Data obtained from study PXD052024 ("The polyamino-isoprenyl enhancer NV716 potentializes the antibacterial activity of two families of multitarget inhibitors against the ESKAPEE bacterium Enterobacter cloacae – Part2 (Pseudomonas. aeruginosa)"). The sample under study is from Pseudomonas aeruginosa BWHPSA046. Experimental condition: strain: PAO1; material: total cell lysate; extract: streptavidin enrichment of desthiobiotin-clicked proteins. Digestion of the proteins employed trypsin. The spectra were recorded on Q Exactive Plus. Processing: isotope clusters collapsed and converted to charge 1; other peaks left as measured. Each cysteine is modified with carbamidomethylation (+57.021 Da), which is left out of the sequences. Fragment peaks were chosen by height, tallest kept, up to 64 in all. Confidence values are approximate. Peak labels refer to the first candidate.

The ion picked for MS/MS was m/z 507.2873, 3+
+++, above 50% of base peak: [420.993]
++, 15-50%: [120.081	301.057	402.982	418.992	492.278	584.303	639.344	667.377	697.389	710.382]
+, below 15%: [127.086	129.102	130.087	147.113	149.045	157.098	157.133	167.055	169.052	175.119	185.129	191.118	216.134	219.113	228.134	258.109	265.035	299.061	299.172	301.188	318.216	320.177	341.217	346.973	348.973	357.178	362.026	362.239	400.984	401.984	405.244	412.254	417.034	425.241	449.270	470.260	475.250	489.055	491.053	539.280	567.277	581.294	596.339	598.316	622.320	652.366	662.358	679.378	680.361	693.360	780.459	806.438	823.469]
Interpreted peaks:
| m/z | ion |
|---|---|
| 147.113 | y1 |
| 318.216 | y2 |
| 405.244 | y3 |
| 492.278 | y4 |
| 639.344 | y5 |
| 320.177 | y5^2 |
| 710.382 | y6 |
| 823.469 | y7 |
| 157.098 | b2 |
| 357.178 | b4 |
| 470.260 | b5 |
| 584.303 | b6 |
| 697.389 | b7 |
| 130.087 | y1-NH3 |
| 301.188 | y2-NH3 |
| 475.250 | y4-NH3 |
| 622.320 | y5-NH3 |
| 693.360 | y6-NH3 |
| 806.438 | y7-NH3 |
| 567.277 | b6-NH3 |
| 679.378 | b7-H2O |
| 680.361 | b7-NH3 |
| 129.102 | a2 |
| 157.133 | internal AL-CO |
| 185.129 | internal AL |
| 191.118 | internal AF-CO |
| 219.113 | internal AF |
| 228.134 | internal LN |
| 258.109 | internal GEA |
| 299.172 | internal ALN |
| 341.217 | internal LNL |
| 412.254 | internal ALNL |
| 120.081 | imm. F |
Sequences that fit:
- VGEALNLLAFSSK(carb)K | high, 90%
Modified residues: carbamylation on K13; Elemental formula: C68H114N18O21; Explained intensity: 45%; Bonds covered: 11 of 13; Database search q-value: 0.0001; Protein: Large ribosomal subunit protein uL22 (rplV, Q9HWE0); Taxon: Pseudomonas aeruginosa